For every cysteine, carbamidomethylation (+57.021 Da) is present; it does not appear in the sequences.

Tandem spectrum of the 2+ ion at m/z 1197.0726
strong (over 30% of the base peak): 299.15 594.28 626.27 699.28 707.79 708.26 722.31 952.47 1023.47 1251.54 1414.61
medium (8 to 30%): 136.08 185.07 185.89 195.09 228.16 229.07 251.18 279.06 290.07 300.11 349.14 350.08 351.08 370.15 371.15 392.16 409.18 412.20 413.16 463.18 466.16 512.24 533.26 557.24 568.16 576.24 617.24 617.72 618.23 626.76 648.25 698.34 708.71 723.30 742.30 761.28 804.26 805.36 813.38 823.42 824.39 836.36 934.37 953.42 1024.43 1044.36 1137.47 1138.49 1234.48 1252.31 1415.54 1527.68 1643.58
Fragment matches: b2 +HG (195.09); b4 +IT (409.18); b5 +G (466.16); b6 +Q (594.28); b8 +GA (722.31); b9 +T (823.42); b10 +E (952.47); b11 +A (1023.47); b11²⁺ (512.24); b12 +N (1137.47); b13 +N (1251.54); b13²⁺ (626.27); b14 +Y (1414.61); b14²⁺ (707.79); b15 +I (1527.68); b4-NH3 (392.16); b6-H2O (576.24); b9-H2O (805.36); b10-H2O (934.37); b13-NH3 (1234.48); y3 or b3-H2O (290.07); imm(Y) (136.08); b8 M+1 (723.30); b9 M+1 (824.39); b10 M+1 (953.42); b11 M+1 (1024.43); b12 M+1 (1138.49); b14 M+1 (1415.54)
Hits:
#1 HGITGQGATEANNYIDYAINALS: 0.99
PTMs: none; Calculated mass: 2392.1295 Da; Protein match: Phycocyanin, alpha subunit (Tery_5048, Q10UW8); Specificity: one end was not made by the enzyme

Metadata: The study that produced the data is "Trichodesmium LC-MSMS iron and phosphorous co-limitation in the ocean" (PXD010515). The biological material was derived from Trichodesmium erythraeum IMS101. Sample details: strain: IMS101. Digestion was done with trypsin. Acquisition instrument: Orbitrap Fusion. Fragment tolerance: 0.5 m/z.